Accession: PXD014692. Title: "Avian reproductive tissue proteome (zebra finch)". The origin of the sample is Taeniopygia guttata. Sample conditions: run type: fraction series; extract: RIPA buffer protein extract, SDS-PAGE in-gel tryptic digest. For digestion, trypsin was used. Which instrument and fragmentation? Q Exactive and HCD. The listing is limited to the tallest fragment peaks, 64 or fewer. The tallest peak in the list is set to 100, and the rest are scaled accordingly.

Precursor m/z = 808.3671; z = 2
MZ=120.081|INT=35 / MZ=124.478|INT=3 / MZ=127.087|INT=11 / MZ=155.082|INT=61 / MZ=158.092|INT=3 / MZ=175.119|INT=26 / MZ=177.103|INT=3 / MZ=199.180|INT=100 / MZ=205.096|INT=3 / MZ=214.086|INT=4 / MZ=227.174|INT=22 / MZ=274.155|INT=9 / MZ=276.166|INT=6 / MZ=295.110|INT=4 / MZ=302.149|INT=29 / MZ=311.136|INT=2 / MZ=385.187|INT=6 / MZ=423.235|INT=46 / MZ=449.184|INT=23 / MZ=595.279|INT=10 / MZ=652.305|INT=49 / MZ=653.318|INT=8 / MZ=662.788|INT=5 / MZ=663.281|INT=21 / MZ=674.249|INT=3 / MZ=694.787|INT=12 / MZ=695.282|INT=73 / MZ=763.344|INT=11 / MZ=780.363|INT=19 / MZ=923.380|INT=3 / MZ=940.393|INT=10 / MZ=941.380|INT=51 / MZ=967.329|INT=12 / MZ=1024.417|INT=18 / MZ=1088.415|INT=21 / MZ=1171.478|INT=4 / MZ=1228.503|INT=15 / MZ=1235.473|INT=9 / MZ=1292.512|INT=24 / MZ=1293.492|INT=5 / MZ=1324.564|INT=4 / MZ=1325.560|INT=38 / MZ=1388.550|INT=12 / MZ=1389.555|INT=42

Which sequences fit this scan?
IIPGFM(+15.99)C(+57.02)Q(+0.98)GGDFTR
P(correct): 99%

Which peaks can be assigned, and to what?
* 199.180 = a2
* 695.282 = y12++
* 155.082 = int. PG
* 941.380 = y8
* 652.305 = y6
* 423.235 = y3
* 1389.555 = y12
* 1325.560 = y12-CH4SO
* 120.081 = imm F
* 302.149 = int. PGF
* 175.119 = y1
* 1292.512 = y11
* 449.184 = int. PGFM(+15.99)
* 227.174 = b2
* 1088.415 = y9
* 663.281 = y12-CH4SO++
* 1024.417 = y9-CH4SO
* 1228.503 = y11-CH4SO
* 763.344 = y7-H2O
* 127.087 = int. PG-CO
* 595.279 = y5
* 1235.473 = y10
* 276.166 = y2
* 295.110 = int. FM(+15.99)
* 1171.478 = y10-CH4SO
* 205.096 = int. GF
* 177.103 = int. GF-CO
* 158.092 = y1-NH3

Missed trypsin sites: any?
It has none.